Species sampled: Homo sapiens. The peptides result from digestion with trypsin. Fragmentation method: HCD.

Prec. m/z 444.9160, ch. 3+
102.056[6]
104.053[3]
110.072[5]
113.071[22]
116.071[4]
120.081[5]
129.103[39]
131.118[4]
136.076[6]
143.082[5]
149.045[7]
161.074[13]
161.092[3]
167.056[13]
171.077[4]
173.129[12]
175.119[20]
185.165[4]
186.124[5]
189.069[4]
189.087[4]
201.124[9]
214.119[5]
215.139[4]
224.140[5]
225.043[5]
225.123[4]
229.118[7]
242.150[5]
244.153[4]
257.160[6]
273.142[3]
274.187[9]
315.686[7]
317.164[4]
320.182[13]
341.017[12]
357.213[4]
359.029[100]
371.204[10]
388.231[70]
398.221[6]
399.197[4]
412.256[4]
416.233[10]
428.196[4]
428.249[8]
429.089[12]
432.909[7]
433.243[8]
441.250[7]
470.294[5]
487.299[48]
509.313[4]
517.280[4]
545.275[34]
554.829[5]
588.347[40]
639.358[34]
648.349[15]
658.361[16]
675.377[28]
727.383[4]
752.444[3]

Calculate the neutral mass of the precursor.
Neutral mass = 3 × (m/z − 1.00728) = 1331.726 Da.

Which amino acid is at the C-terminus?
Arginine, symbol R.

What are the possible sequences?
GMKVELSTVNVR
Conf.: 99%
Could also be: none

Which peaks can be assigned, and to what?
Imm-E: 102.056
Imm-M: 104.053
a(2): 161.074
internal-ST-CO: 161.092
internal-ST-H2O: 171.077
internal-LS-CO: 173.129
y(1): 175.119
internal-VN-CO: 186.124
b(2): 189.069
internal-ST: 189.087
internal-LS: 201.124
internal-VN: 214.119
internal-VE: 229.118
y(4)++: 244.153
y(2)-NH3: 257.160
b(5)++: 273.142
y(2): 274.187
b(3): 317.164
internal-KVE: 357.213
y(3)-NH3: 371.204
y(3): 388.231
b(4)-H2O: 398.221
b(4): 416.233
y(4): 487.299
a(5): 517.280
b(5): 545.275
y(5): 588.347
b(6): 658.361
y(6): 675.377
b(7)-H2O: 727.383